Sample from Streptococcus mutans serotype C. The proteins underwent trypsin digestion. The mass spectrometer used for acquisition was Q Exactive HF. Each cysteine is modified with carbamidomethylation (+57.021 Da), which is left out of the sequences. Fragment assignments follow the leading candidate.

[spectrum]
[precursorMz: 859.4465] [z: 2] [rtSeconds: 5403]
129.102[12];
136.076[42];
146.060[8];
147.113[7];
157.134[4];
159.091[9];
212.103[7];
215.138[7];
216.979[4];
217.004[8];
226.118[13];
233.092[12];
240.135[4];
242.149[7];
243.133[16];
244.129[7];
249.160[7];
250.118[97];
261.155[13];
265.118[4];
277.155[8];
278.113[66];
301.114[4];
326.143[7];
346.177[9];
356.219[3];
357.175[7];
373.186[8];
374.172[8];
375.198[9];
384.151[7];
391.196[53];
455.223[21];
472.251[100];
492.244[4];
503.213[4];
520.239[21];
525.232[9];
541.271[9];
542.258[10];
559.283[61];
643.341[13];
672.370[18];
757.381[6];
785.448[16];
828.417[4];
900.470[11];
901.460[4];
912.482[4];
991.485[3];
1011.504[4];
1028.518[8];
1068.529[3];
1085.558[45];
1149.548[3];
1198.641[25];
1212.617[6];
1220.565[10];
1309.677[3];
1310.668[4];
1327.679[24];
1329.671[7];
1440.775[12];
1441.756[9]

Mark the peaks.
y1+ at 147.11; y2+ at 261.16; y3+ at 375.20; y4+ at 472.25; y5+ at 559.28; y6+ at 672.37; y7+ at 785.45; y8+ at 900.47; y10+ at 1085.56; y11+ at 1198.64; y12+ at 1327.68; y13+ at 1440.78; b2+ at 278.11; b3+ at 391.20; b4+ at 520.24; y1-H2O+ at 129.10; y2-NH3+ at 244.13; y4-NH3+ at 455.22; y5-H2O+ at 541.27; y5-NH3+ at 542.26; y9-NH3+ at 1011.50; y10-NH3+ at 1068.53; y12-H2O+ at 1309.68; y12-NH3+ at 1310.67; b3-H2O+ at 373.19; b3-NH3+ at 374.17; b4-NH3+ at 503.21; a2+ at 250.12; a4+ at 492.24; internal-PN at 212.10; internal-IE-CO at 215.14; internal-IE at 243.13; internal-YI-CO at 249.16; internal-YI at 277.16; internal-GQD at 301.11; internal-PNN at 326.14; internal-IEL at 356.22; internal-QDL at 357.18; imm. Y at 136.08

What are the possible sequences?
NYIELGQDLLSPNNK
Certainty: very likely, 90%
Likely also present: AGISVDKLYELNPEHMTHGYWYANPGDNIK [z=4] - b3+ at 242.15; y6+ at 643.34; y7+ at 757.38; y8+ at 828.42; y9+ at 991.49